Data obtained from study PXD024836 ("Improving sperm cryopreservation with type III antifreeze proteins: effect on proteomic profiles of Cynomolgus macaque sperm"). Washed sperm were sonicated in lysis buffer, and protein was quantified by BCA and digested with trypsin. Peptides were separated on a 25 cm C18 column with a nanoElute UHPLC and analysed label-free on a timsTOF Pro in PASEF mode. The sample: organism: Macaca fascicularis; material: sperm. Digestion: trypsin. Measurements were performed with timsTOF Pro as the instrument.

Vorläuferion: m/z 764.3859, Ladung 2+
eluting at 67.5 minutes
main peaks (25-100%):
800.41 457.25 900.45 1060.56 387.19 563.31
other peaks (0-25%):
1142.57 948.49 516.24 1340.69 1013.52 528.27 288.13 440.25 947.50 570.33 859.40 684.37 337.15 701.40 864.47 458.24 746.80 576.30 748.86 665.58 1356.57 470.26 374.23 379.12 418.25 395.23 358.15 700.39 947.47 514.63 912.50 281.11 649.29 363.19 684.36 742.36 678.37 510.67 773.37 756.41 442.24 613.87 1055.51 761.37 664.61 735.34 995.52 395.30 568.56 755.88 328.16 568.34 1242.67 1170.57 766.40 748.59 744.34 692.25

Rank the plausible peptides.
[Acetyl]-PFVELDTNLPANR (prob. 0.99)

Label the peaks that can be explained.
457.25: y4, 570.33: y5, 684.37: y6, 900.45: y8, 1013.52: y9, 1142.57: y10, 995.52: y9-H2O, 755.88: parent-NH3^2+